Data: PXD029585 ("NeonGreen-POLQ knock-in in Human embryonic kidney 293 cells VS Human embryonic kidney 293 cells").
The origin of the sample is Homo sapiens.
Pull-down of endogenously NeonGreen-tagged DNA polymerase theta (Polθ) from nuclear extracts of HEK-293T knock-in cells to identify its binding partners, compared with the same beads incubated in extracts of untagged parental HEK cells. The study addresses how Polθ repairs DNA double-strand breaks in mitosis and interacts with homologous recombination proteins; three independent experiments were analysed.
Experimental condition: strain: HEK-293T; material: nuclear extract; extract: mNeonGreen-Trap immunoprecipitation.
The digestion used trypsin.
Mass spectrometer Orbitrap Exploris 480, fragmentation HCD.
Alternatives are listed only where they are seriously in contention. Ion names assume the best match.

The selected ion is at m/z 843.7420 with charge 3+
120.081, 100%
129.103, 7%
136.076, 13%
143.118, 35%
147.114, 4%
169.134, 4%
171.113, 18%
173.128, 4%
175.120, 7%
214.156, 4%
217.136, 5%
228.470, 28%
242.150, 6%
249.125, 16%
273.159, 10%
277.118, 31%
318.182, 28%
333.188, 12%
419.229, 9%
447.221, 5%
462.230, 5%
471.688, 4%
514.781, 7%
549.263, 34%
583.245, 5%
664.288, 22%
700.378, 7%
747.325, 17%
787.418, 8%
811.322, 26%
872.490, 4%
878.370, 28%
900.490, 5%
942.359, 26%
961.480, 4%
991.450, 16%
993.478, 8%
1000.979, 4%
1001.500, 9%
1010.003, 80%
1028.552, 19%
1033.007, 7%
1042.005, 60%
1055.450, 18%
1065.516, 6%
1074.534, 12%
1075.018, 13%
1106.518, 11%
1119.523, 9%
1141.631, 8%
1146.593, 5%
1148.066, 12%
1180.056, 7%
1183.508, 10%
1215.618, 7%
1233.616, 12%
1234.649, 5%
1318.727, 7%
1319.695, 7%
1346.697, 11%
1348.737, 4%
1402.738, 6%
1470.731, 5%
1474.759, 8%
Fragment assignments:
m/z 175.120: y1
m/z 333.188: y3
m/z 462.230: y4
m/z 549.263: y5
m/z 664.288: y6
m/z 811.322: y7
m/z 942.359: y8
m/z 471.688: y8(2+)
m/z 1055.450: y9
m/z 1183.508: y10
m/z 993.478: y17(2+)
m/z 1042.005: y18(2+)
m/z 1106.518: y19(2+)
m/z 1180.056: y20(2+)
m/z 171.113: b2
m/z 318.182: b3
m/z 447.221: b4
m/z 1146.593: b10
m/z 1233.616: b11
m/z 1346.697: b12
m/z 1474.759: b13
m/z 747.325: y7-CH4SO
m/z 878.370: y8-CH4SO
m/z 991.450: y9-CH4SO
m/z 583.245: y10-H2O(2+)
m/z 961.480: y17-CH4SO(2+)
m/z 1010.003: y18-CH4SO(2+)
m/z 1033.007: y18-H2O(2+)
m/z 1215.618: b11-H2O
m/z 143.118: a2
m/z 419.229: a4
m/z 214.156: IQ-CO internal
m/z 242.150: IQ internal
m/z 249.125: FE-CO internal
m/z 277.118: FE internal
m/z 700.378: PFGRIE internal
m/z 120.081: Imm-F
Proposed peptide: GIFEPFGRIESIQLMM[Oxidation]DSETGR
How sure: highly likely
Mods: oxidation on M16 | Chemical formula: C109H173N29O36S2 | Matched intensity: 76% | Backbone bonds with an ion: 15 of 21 | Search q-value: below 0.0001 | Measured neutral mass: 2528.204 Da